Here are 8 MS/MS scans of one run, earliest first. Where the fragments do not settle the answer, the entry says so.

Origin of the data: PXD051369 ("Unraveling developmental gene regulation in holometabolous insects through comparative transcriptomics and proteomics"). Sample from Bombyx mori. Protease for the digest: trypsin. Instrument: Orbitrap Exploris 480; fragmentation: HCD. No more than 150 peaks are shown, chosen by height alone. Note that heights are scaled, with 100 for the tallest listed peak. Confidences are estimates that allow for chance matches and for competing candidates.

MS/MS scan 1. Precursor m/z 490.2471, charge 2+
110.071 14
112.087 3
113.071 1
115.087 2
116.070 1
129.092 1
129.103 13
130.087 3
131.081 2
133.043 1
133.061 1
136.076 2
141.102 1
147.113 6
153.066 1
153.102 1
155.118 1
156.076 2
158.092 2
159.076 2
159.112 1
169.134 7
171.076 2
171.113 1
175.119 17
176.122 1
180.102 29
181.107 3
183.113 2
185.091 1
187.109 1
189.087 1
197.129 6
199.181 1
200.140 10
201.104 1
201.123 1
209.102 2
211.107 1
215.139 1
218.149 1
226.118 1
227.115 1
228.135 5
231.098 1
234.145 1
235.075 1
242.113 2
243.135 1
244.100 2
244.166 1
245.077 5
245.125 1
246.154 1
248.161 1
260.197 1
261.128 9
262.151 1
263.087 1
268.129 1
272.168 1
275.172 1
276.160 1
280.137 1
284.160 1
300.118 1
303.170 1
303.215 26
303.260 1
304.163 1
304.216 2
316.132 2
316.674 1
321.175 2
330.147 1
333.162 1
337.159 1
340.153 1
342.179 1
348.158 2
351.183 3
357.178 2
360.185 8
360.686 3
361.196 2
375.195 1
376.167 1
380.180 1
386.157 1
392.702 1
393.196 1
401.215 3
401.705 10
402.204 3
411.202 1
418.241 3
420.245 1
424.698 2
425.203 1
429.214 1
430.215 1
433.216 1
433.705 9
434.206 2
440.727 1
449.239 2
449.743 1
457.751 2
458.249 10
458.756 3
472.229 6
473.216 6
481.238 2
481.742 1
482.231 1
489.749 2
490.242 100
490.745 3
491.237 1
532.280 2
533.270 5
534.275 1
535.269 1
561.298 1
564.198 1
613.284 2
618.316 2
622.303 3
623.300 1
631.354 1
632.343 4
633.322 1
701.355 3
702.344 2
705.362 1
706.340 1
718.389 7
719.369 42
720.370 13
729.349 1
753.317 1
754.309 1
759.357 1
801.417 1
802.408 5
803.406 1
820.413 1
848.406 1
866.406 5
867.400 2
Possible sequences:
1) LM[Oxidation]SVN[Deamidated]DKR (firm)
Modified residues: oxidation on M2 and deamidation on N5
Molecular formula: C39H70N12O15S
Explained intensity: 39%
Measured neutral mass: 978.480 Da
Peak assignments:
m/z 175.12: y1
m/z 303.22: y2
m/z 418.24: y3
m/z 533.27: y4
m/z 632.34: y5
m/z 316.67: y5^2
m/z 719.37: y6
m/z 360.19: y6^2
m/z 866.41: y7
m/z 433.71: y7^2
m/z 261.13: b2
m/z 348.16: b3
m/z 158.09: y1-NH3
m/z 401.22: y3-NH3
m/z 701.36: y6-H2O
m/z 702.34: y6-NH3
m/z 351.18: y6-H2O^2
m/z 802.41: y7-CH4SO
m/z 401.71: y7-CH4SO^2
m/z 424.70: y7-H2O^2
m/z 197.13: b2-CH4SO
m/z 284.16: b3-CH4SO
m/z 330.15: b3-H2O
m/z 429.21: b4-H2O
m/z 613.28: b6-CH4SO
m/z 458.25: parent-CH4SO^2
m/z 481.24: parent-H2O^2
m/z 112.09: Imm-R-NH3
m/z 176.12: y1 isotope
m/z 304.22: y2 isotope
m/z 360.69: y6^2 isotope
m/z 402.20: y7-CH4SO^2 isotope
m/z 425.20: y7-H2O^2 isotope
m/z 434.21: y7^2 isotope
m/z 481.74: parent-H2O^2 isotope
m/z 534.28: y4 isotope
m/z 720.37: y6 isotope
m/z 803.41: y7-CH4SO isotope

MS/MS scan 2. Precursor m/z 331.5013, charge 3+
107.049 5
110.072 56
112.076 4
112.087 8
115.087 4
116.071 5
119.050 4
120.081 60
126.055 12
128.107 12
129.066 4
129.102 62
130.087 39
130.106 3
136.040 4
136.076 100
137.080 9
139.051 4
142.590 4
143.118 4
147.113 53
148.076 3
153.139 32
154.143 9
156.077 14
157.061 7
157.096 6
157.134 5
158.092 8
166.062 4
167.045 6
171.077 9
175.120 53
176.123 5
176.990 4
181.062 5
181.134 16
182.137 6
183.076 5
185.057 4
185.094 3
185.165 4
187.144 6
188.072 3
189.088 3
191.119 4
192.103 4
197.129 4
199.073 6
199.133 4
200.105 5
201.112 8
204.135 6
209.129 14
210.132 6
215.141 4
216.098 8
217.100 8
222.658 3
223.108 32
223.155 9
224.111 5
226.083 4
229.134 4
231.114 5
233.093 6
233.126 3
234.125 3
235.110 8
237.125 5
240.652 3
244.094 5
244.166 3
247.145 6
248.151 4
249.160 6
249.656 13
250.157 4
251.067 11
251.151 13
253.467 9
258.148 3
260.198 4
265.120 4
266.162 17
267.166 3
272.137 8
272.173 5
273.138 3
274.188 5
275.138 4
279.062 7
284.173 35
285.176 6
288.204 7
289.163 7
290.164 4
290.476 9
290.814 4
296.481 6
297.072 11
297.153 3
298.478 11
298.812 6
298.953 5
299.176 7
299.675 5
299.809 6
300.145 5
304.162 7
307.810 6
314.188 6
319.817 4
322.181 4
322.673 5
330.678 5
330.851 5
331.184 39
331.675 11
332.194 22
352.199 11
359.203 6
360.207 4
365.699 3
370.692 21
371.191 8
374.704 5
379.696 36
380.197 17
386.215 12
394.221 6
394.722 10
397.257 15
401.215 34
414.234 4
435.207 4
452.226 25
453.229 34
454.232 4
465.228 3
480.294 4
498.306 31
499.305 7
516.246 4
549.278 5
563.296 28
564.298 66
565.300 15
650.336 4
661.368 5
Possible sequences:
1) NESYTLHK selected as M+1 (firm)
Modified residues: none
Molecular formula: C43H66N12O15
Explained intensity: 31%
Taxon: Bombyx mori
Measured neutral mass: 991.482 Da (M+1 peak)
Peak assignments:
m/z 147.11: y1
m/z 284.17: y2
m/z 142.59: y2^2
m/z 397.26: y3
m/z 199.13: y3^2
m/z 498.31: y4
m/z 249.66: y4^2
m/z 661.37: y5
m/z 374.70: y6^2
m/z 244.09: b2
m/z 129.10: y1-H2O
m/z 130.09: y1-NH3
m/z 266.16: y2-H2O
m/z 480.29: y4-H2O
m/z 240.65: y4-H2O^2
m/z 322.18: y5-H2O^2
m/z 322.67: y5-NH3^2
m/z 365.70: y6-H2O^2
m/z 226.08: b2-H2O
m/z 216.10: a2
m/z 352.20: int(TLH)
m/z 110.07: Imm-H
m/z 136.08: Imm-Y
m/z 130.11: y1-H2O isotope
m/z 137.08: Imm-Y isotope
m/z 250.16: y4^2 isotope
m/z 267.17: y2-H2O isotope
m/z 285.18: y2 isotope
m/z 499.31: y4 isotope

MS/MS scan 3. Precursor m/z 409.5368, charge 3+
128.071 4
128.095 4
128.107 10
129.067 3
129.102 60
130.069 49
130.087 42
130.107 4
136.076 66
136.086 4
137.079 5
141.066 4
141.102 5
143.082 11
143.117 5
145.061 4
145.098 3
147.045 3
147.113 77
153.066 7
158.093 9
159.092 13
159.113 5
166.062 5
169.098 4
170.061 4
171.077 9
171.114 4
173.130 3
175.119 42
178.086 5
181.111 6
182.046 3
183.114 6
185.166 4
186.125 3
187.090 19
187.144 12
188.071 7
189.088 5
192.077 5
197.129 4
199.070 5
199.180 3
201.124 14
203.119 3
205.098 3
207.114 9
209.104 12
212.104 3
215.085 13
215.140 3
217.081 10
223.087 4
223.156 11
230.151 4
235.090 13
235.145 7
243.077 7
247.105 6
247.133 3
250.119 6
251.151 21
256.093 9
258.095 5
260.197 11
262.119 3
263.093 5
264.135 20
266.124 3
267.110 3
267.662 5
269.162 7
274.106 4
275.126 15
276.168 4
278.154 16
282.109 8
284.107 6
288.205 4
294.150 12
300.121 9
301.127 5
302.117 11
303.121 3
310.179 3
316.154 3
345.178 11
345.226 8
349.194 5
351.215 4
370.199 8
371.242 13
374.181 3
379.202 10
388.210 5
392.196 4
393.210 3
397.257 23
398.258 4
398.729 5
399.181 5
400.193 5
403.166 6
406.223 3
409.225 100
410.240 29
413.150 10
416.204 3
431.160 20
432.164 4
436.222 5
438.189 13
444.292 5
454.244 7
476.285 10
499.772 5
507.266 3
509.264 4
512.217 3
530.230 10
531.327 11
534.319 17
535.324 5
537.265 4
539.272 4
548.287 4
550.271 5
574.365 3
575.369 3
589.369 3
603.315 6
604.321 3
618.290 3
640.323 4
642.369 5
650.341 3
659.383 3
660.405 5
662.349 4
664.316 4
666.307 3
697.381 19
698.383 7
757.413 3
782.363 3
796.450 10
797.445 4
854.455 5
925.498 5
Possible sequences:
1) [Delta:H(2)C(2)]-MGSEVYHHLK (good)
Modified residues: an acetaldehyde adduct on the N-terminus
Explained intensity: 40%
Measured neutral mass: 1225.589 Da
Peak assignments:
m/z 147.11: y1
m/z 260.20: y2
m/z 397.26: y3
m/z 534.32: y4
m/z 267.66: y4^2
m/z 697.38: y5
m/z 349.19: y5^2
m/z 796.45: y6
m/z 398.73: y6^2
m/z 925.50: y7
m/z 215.09: b2
m/z 302.12: b3
m/z 431.16: b4
m/z 530.23: b5
m/z 129.10: y1-H2O
m/z 130.09: y1-NH3
m/z 454.24: y7-H2O^2
m/z 284.11: b3-H2O
m/z 413.15: b4-H2O
m/z 512.22: b5-H2O
m/z 130.07: a1
m/z 187.09: a2
m/z 403.17: a4
m/z 256.09: int(GSE-H2O)
m/z 274.11: int(GSE)
m/z 316.15: int(SEV)
m/z 388.21: int(HHL)
m/z 438.19: int(YHH)
m/z 136.08: Imm-Y
m/z 130.11: y1-H2O isotope
m/z 137.08: Imm-Y isotope
m/z 303.12: b3 isotope
m/z 398.26: y3 isotope
m/z 432.16: b4 isotope
m/z 535.32: y4 isotope
m/z 698.38: y5 isotope

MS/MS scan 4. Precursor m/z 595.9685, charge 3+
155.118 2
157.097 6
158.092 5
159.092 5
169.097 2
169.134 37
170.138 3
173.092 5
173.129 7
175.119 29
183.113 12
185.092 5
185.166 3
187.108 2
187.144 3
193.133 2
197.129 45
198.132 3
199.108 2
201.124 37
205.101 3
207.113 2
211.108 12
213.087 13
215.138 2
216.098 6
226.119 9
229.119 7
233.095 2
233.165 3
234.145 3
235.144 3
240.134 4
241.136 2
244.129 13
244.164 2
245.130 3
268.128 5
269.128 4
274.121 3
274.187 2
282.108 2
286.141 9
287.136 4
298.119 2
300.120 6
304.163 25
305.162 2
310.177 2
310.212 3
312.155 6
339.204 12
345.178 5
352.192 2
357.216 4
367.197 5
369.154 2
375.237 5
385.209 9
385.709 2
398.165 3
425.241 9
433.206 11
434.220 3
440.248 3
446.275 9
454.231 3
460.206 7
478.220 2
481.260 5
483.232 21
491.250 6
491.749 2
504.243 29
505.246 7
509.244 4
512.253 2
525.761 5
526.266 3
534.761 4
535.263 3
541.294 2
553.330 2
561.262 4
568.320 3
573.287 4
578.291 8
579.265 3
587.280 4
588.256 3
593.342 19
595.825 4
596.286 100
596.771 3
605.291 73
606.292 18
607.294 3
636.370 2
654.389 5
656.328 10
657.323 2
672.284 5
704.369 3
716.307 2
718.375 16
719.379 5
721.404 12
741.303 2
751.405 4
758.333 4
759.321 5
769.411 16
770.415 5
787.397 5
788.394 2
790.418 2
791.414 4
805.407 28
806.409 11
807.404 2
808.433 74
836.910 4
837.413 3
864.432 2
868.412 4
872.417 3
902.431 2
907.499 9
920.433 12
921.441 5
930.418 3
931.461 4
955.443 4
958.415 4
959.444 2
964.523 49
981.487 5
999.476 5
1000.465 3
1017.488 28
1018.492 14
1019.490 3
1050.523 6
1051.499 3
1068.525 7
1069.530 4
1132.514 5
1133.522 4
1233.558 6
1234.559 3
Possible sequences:
1) [Delta:H(2)C(2)]-LGIDKTDPDSLTAEER (fair)
Measured neutral mass: 1784.884 Da
Peak assignments:
m/z 175.12: y1
m/z 304.16: y2
m/z 433.21: y3
m/z 504.24: y4
m/z 605.29: y5
m/z 718.38: y6
m/z 805.41: y7
m/z 920.43: y8
m/z 1017.49: y9
m/z 509.24: y9^2
m/z 1132.51: y10
m/z 1233.56: y11
m/z 197.13: b2
m/z 310.21: b3
m/z 425.24: b4
m/z 654.39: b6
m/z 769.41: b7
m/z 385.21: b7^2
m/z 981.49: b9
m/z 491.25: b9^2
m/z 1068.53: b10
m/z 534.76: b10^2
m/z 158.09: y1-NH3
m/z 287.14: y2-NH3
m/z 587.28: y5-H2O
m/z 787.40: y7-H2O
m/z 902.43: y8-H2O
m/z 999.48: y9-H2O
m/z 1000.47: y9-NH3
m/z 636.37: b6-H2O
m/z 751.41: b7-H2O
m/z 1050.52: b10-H2O
m/z 1051.50: b10-NH3
m/z 525.76: b10-H2O^2
m/z 169.13: a2
m/z 173.09: int(TA)
m/z 173.13: int(SL-CO)
m/z 183.11: int(SL-H2O)
m/z 185.09: int(DP-CO)
m/z 187.14: int(LT-CO)
m/z 201.12: int(SL)
m/z 213.09: int(DP)
m/z 215.14: int(LT)
m/z 229.12: int(ID)
m/z 244.13: int(DK)
m/z 282.11: int(PDS-H2O)
m/z 286.14: int(GID)
m/z 300.12: int(PDS)
m/z 345.18: int(DKT)
m/z 357.22: int(IDK)
m/z 460.21: int(DKTD)
m/z 170.14: a2 isotope
m/z 198.13: b2 isotope
m/z 245.13: int(DK) isotope
m/z 385.71: b7^2 isotope
m/z 491.75: b9^2 isotope
m/z 505.25: y4 isotope
m/z 526.27: b10-H2O^2 isotope
m/z 535.26: b10^2 isotope
m/z 606.29: y5 isotope
m/z 607.29: y5 2nd isotope
m/z 719.38: y6 isotope
m/z 770.42: b7 isotope
m/z 788.39: y7-H2O isotope
m/z 806.41: y7 isotope
m/z 921.44: y8 isotope
m/z 1018.49: y9 isotope
m/z 1019.49: y9 2nd isotope
m/z 1069.53: b10 isotope
m/z 1133.52: y10 isotope
m/z 1234.56: y11 isotope

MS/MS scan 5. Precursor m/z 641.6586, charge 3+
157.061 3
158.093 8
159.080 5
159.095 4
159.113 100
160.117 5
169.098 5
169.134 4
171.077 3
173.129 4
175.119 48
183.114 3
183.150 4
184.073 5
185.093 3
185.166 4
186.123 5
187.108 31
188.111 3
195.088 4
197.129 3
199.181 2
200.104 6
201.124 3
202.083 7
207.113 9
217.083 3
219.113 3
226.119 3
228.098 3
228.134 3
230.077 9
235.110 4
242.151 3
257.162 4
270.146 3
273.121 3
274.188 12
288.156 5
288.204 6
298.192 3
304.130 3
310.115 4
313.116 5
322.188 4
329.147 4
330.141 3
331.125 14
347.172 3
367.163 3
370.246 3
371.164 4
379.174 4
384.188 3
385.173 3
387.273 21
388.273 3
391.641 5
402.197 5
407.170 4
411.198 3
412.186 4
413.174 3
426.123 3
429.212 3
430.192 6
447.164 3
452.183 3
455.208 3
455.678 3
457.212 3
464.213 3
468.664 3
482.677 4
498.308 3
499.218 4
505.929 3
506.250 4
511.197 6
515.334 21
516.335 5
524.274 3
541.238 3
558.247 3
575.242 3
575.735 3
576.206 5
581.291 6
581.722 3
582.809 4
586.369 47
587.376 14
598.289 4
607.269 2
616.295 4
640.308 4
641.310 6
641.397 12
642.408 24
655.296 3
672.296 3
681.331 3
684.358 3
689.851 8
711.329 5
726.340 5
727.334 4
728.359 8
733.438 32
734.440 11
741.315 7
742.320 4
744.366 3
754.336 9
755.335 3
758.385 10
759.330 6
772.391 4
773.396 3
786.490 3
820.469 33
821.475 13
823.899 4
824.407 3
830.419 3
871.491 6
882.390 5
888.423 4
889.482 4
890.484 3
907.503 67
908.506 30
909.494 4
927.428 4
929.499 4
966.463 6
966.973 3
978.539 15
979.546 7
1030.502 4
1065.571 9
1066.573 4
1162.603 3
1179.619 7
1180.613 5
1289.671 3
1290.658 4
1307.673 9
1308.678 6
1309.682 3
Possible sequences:
1) SVTNN[Deamidated]VGANSASSFAQLVR (tentative)
2) SVTN[Deamidated]NVGANSASSFAQLVR (tentative)
Measured neutral mass: 1921.954 Da
Peak assignments, taking the likeliest candidate:
m/z 175.12: y1
m/z 274.19: y2
m/z 387.27: y3
m/z 515.33: y4
m/z 586.37: y5
m/z 733.44: y6
m/z 820.47: y7
m/z 907.50: y8
m/z 978.54: y9
m/z 1065.57: y10
m/z 1179.62: y11
m/z 1307.67: y13
m/z 187.11: b2
m/z 288.16: b3
m/z 402.20: b4
m/z 616.30: b6
m/z 158.09: y1-NH3
m/z 257.16: y2-NH3
m/z 370.25: y3-NH3
m/z 498.31: y4-NH3
m/z 1289.67: y13-H2O
m/z 1290.66: y13-NH3
m/z 169.10: b2-H2O
m/z 270.15: b3-H2O
m/z 384.19: b4-H2O
m/z 385.17: b4-NH3
m/z 499.22: b5-H2O
m/z 598.29: b6-H2O
m/z 726.34: b8-H2O
m/z 727.33: b8-NH3
m/z 927.43: b10-H2O
m/z 159.11: a2
m/z 173.13: int(VT-CO)
m/z 183.11: int(VT-H2O)
m/z 184.07: int(NS-H2O)
m/z 200.10: int(AQ)
m/z 201.12: int(VT)
m/z 202.08: int(NS)
m/z 207.11: int(SF-CO)
m/z 219.11: int(FA)
m/z 228.13: int(VGA)
m/z 230.08: int(NN[Deamidated])
m/z 235.11: int(SF)
m/z 242.15: int(QL)
m/z 273.12: int(ANS)
m/z 313.12: int(TNN[Deamidated]-H2O)
m/z 329.15: int(NN[Deamidated]V)
m/z 330.14: int(GANS)
m/z 331.13: int(TNN[Deamidated])
m/z 347.17: int(FAQ)
m/z 430.19: int(VTNN[Deamidated])
m/z 160.12: a2 isotope
m/z 188.11: b2 isotope
m/z 388.27: y3 isotope
m/z 516.34: y4 isotope
m/z 587.38: y5 isotope
m/z 734.44: y6 isotope
m/z 821.48: y7 isotope
m/z 908.51: y8 isotope
m/z 979.55: y9 isotope
m/z 1066.57: y10 isotope
m/z 1180.61: y11 isotope
m/z 1308.68: y13 isotope
m/z 1309.68: y13 2nd isotope

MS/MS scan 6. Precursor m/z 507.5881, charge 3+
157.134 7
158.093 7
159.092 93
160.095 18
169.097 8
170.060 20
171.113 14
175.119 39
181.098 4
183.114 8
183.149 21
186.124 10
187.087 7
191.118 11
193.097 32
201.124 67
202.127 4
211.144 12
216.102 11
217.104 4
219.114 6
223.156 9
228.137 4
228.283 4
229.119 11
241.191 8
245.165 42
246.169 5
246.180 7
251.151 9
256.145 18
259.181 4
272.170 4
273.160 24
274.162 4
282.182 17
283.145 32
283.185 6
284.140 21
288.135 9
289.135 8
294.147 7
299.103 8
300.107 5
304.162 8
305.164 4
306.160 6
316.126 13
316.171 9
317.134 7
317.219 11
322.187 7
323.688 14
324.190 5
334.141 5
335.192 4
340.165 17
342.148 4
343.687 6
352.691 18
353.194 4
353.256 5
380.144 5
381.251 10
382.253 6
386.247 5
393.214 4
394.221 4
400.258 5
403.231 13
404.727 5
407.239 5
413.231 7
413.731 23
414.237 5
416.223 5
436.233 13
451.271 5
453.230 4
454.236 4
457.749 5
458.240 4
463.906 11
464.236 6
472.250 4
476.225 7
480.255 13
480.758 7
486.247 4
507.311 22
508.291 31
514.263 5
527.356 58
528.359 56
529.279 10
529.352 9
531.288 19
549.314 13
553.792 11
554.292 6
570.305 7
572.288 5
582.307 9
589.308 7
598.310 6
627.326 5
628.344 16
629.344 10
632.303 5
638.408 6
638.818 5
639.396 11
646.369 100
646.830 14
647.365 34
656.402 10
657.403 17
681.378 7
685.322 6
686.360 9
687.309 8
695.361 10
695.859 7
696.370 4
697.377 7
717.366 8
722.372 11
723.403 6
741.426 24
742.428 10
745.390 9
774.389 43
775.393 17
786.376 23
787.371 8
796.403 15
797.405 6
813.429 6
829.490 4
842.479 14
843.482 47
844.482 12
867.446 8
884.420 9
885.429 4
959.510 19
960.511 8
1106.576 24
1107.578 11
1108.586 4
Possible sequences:
1) MPWFK[Carbamidomethyl]GWQVER (good)
Modified residues: carbamidomethylation on K5
Molecular formula: C72H101N19O16S
Explained intensity: 24%
Measured neutral mass: 1519.742 Da
Peak assignments:
m/z 175.12: y1
m/z 304.16: y2
m/z 403.23: y3
m/z 531.29: y4
m/z 717.37: y5
m/z 774.39: y6
m/z 959.51: y7
m/z 480.26: y7^2
m/z 1106.58: y8
m/z 553.79: y8^2
m/z 646.83: y9^2
m/z 695.36: y10^2
m/z 463.91: y10^3
m/z 158.09: y1-NH3
m/z 514.26: y4-NH3
m/z 686.36: y10-H2O^2
m/z 786.38: b6-H2O
m/z 159.09: Imm-W
m/z 160.10: Imm-W isotope
m/z 464.24: y10^3 isotope
m/z 480.76: y7^2 isotope
m/z 554.29: y8^2 isotope
m/z 695.86: y10^2 isotope
m/z 775.39: y6 isotope
m/z 960.51: y7 isotope
m/z 1107.58: y8 isotope
m/z 1108.59: y8 2nd isotope

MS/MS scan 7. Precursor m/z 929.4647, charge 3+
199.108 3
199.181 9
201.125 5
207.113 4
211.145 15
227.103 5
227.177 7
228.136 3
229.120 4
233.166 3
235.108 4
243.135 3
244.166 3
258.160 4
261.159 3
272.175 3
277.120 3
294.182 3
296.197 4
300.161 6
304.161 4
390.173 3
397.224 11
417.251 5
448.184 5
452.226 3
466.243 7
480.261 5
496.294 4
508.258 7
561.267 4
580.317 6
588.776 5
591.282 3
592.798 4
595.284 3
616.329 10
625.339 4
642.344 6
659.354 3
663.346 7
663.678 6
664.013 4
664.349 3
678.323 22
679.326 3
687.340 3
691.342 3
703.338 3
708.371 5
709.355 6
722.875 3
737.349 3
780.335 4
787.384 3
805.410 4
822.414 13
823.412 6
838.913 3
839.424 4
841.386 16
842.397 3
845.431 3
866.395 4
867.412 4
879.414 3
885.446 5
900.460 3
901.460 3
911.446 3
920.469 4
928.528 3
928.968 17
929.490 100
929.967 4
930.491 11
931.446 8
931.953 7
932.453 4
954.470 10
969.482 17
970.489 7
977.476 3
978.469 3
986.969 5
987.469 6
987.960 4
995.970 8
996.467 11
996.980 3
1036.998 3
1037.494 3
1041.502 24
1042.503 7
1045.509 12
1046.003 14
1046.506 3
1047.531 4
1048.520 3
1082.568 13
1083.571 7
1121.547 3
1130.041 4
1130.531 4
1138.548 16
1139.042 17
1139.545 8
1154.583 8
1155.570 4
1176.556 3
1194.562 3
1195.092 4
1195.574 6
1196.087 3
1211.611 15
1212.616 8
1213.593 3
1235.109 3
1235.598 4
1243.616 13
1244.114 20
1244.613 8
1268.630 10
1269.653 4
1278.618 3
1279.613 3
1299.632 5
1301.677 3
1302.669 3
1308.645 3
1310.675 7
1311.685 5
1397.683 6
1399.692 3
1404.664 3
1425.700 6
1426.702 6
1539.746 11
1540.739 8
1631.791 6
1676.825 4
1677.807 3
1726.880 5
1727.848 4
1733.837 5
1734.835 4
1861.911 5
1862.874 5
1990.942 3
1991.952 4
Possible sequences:
1) AVEPLWVEGAGHNDVELFNQYLER selected as M+1 (firm)
Modified residues: none
Molecular formula: C126H185N33O39
Explained intensity: 42%
Taxon: Bombyx mori
Measured neutral mass: 2785.372 Da (M+1 peak)
Peak assignments:
m/z 304.16: y2
m/z 417.25: y3
m/z 580.32: y4
m/z 708.37: y5
m/z 822.41: y6
m/z 969.48: y7
m/z 1082.57: y8
m/z 1211.61: y9
m/z 1310.68: y10
m/z 1425.70: y11
m/z 1539.75: y12
m/z 1676.83: y13
m/z 838.91: y13^2
m/z 1733.84: y14
m/z 867.41: y14^2
m/z 1861.91: y16
m/z 931.45: y16^2
m/z 1990.94: y17
m/z 995.97: y17^2
m/z 1045.51: y18^2
m/z 1138.55: y19^2
m/z 1195.09: y20^2
m/z 1243.62: y21^2
m/z 300.16: b3
m/z 691.34: y5-NH3
m/z 1194.56: y9-NH3
m/z 986.97: y17-H2O^2
m/z 1037.00: y18-NH3^2
m/z 1130.04: y19-NH3^2
m/z 1235.11: y21-NH3^2
m/z 1299.63: y22-NH3^2
m/z 1176.56: b21-NH3^2
m/z 397.22: int(PLW)
m/z 496.29: int(PLWV)
m/z 625.34: int(PLWVE)
m/z 823.41: y6 isotope
m/z 931.95: y16^2 isotope
m/z 932.45: y16^2 2nd isotope
m/z 970.49: y7 isotope
m/z 987.47: y17-H2O^2 isotope
m/z 996.47: y17^2 isotope
m/z 1037.49: y18-NH3^2 isotope
m/z 1046.00: y18^2 isotope
m/z 1046.51: y18^2 2nd isotope
m/z 1083.57: y8 isotope
m/z 1139.04: y19^2 isotope
m/z 1139.55: y19^2 2nd isotope
m/z 1195.57: y9-NH3 isotope
m/z 1212.62: y9 isotope
m/z 1244.11: y21^2 isotope
m/z 1244.61: y21^2 2nd isotope
m/z 1311.69: y10 isotope
m/z 1426.70: y11 isotope
m/z 1540.74: y12 isotope
m/z 1734.84: y14 isotope
m/z 1991.95: y17 isotope

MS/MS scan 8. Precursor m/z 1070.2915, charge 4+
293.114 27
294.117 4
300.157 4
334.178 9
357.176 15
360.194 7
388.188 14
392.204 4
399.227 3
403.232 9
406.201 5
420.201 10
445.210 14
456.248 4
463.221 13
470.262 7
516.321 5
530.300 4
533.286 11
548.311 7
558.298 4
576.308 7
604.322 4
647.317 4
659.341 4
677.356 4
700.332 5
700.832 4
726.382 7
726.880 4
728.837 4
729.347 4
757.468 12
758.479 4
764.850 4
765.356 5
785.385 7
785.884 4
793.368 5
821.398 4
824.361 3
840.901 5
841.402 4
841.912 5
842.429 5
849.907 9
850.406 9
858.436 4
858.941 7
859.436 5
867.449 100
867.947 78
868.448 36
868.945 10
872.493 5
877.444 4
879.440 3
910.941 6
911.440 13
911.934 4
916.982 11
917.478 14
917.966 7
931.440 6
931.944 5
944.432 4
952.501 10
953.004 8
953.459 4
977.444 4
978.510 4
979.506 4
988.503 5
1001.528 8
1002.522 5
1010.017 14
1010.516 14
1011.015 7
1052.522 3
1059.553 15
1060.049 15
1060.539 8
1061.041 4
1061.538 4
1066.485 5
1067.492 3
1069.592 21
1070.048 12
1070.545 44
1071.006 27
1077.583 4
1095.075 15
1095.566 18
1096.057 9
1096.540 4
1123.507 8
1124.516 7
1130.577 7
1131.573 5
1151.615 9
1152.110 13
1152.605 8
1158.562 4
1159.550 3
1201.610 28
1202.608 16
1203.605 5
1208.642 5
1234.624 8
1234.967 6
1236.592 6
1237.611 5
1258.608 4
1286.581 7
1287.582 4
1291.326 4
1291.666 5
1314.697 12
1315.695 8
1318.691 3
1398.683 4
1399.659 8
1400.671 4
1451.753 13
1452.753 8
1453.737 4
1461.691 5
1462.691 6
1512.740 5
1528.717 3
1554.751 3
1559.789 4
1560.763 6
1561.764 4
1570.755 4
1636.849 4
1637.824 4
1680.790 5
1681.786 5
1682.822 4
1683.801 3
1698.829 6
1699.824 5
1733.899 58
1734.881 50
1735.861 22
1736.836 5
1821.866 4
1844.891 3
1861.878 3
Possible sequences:
1) EYLGITAEGAAHADELGYLLAVDAVPGQHIAEEDQLIIDR selected as M+2 (firm)
Modified residues: none
Molecular formula: C189H295N49O64
Explained intensity: 63%
Measured neutral mass: 4277.137 Da (M+2 peak)
Peak assignments:
m/z 403.23: y3
m/z 516.32: y4
m/z 757.47: y6
m/z 872.49: y7
m/z 1001.53: y8
m/z 1130.58: y9
m/z 1201.61: y10
m/z 1314.70: y11
m/z 1451.75: y12
m/z 726.38: y12^2
m/z 1636.85: y14
m/z 1733.90: y15
m/z 867.45: y15^2
m/z 916.98: y16^2
m/z 952.50: y17^2
m/z 1010.02: y18^2
m/z 1059.55: y19^2
m/z 1095.08: y20^2
m/z 1151.62: y21^2
m/z 293.11: b2
m/z 406.20: b3
m/z 463.22: b4
m/z 576.31: b5
m/z 677.36: b6
m/z 877.44: b8
m/z 1399.66: b14
m/z 700.33: b14^2
m/z 1528.72: b15
m/z 764.85: b15^2
m/z 821.40: b16^2
m/z 1698.83: b17
m/z 849.91: b17^2
m/z 1861.88: b18
m/z 931.44: b18^2
m/z 858.44: y15-H2O^2
m/z 858.94: y15-NH3^2
m/z 388.19: b3-H2O
m/z 445.21: b4-H2O
m/z 558.30: b5-H2O
m/z 659.34: b6-H2O
m/z 1680.79: b17-H2O
m/z 840.90: b17-H2O^2
m/z 548.31: a5
m/z 300.16: int(ELG)
m/z 334.18: int(YLG)
m/z 399.23: int(LAVD)
m/z 420.20: int(PGQH)
m/z 470.26: int(DQLI)
m/z 533.29: int(PGQHI)
m/z 604.32: int(PGQHIA)
m/z 294.12: b2 isotope
m/z 700.83: b14^2 isotope
m/z 726.88: y12^2 isotope
m/z 765.36: b15^2 isotope
m/z 841.40: b17-H2O^2 isotope
m/z 841.91: b17-H2O^2 2nd isotope
m/z 850.41: b17^2 isotope
m/z 859.44: y15-NH3^2 isotope
m/z 867.95: y15^2 isotope
m/z 868.45: y15^2 2nd isotope
m/z 868.95: y15^2 3rd isotope
m/z 917.48: y16^2 isotope
m/z 931.94: b18^2 isotope
m/z 953.00: y17^2 isotope
m/z 1002.52: y8 isotope
m/z 1010.52: y18^2 isotope
m/z 1011.02: y18^2 2nd isotope
m/z 1060.05: y19^2 isotope
m/z 1131.57: y9 isotope
m/z 1152.11: y21^2 isotope
m/z 1152.61: y21^2 2nd isotope
m/z 1202.61: y10 isotope
m/z 1203.61: y10 2nd isotope
m/z 1315.70: y11 isotope
m/z 1400.67: b14 isotope
m/z 1452.75: y12 isotope
m/z 1681.79: b17-H2O isotope
m/z 1699.82: b17 isotope